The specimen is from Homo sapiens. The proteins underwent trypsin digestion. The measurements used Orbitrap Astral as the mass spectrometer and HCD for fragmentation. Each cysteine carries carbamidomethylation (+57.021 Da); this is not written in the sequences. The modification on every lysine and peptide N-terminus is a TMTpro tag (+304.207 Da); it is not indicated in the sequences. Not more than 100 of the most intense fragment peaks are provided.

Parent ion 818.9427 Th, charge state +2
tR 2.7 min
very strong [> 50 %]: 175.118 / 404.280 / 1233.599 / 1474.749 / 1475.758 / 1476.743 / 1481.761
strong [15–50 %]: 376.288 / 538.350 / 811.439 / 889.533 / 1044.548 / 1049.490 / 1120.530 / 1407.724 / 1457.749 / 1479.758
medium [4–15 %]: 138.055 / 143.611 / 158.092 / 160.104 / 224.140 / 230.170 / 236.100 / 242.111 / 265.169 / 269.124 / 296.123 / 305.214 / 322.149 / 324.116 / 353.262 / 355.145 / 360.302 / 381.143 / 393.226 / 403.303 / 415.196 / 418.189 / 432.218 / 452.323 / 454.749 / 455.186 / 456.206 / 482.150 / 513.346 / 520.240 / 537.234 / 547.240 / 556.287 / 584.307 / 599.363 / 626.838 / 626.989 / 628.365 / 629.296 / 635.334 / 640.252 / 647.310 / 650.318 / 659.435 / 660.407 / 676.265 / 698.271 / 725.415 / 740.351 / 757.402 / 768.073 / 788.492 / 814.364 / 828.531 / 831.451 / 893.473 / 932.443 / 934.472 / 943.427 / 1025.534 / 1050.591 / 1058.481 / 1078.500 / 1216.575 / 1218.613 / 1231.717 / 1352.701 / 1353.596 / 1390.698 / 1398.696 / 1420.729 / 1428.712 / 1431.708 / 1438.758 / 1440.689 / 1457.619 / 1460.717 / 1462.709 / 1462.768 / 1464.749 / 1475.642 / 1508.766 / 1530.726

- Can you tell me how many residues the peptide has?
  Length: 12 residues.

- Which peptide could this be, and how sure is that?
  VLAAETTSQQER
Chance of being right: 99%

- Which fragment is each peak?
  158.092,y1-NH3
175.118,y1
305.214,tag ion
376.288,a1
404.280,b1
415.196,y3-NH3
418.189,internal-TTSQ
432.218,y3
629.296,y5-H2O
647.310,y5
659.435,b4
788.492,b5
889.533,b6
1049.490,y9
1120.530,y10
1216.575,y11-NH3
1233.599,y11
1462.768,b11

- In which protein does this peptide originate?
  Paralemmin-1 (PALM, O75781), residues 3 to 14.